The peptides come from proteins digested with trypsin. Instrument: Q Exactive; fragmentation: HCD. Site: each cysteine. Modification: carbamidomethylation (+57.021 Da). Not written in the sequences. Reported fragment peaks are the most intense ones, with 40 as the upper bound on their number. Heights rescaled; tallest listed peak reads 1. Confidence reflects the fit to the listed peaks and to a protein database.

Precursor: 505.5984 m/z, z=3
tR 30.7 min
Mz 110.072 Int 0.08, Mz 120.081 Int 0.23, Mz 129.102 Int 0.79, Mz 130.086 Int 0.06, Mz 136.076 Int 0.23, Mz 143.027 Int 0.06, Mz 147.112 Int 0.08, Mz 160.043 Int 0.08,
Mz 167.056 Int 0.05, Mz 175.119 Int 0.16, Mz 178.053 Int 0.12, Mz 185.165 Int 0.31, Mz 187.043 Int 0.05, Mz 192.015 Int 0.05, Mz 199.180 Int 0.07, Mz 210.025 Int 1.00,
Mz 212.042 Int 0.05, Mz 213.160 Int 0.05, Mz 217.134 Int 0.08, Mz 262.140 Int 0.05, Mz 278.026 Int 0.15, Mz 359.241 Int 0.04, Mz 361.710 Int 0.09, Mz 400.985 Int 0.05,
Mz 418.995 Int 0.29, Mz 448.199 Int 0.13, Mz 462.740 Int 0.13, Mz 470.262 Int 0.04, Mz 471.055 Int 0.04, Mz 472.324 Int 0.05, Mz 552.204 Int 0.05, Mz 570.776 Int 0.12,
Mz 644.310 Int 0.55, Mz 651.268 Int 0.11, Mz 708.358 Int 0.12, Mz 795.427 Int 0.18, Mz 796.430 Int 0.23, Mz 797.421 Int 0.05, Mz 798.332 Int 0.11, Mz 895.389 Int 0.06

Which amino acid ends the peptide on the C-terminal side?
R (arginine).

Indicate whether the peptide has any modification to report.
No reportable modification.

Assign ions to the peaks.
175.12,y(1)
361.71,y(5)++
462.74,y(7)++
570.78,y(9)++
644.31,y(10)++
708.36,y(11)++
120.08,immonium F

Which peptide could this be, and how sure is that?
VKFTDSDRFIMR
Conf.: 99%

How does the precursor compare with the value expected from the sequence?
Calculated m/z 505.5977 implies an error of +1.5 ppm.

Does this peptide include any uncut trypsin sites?
Yes; the enzyme missed 2, after K2 and R8.

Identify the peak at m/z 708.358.
The ion y(11)++ gives the peak at m/z 708.358; it corresponds to the last 11 residues (KFTDSDRFIMR), charge 2+.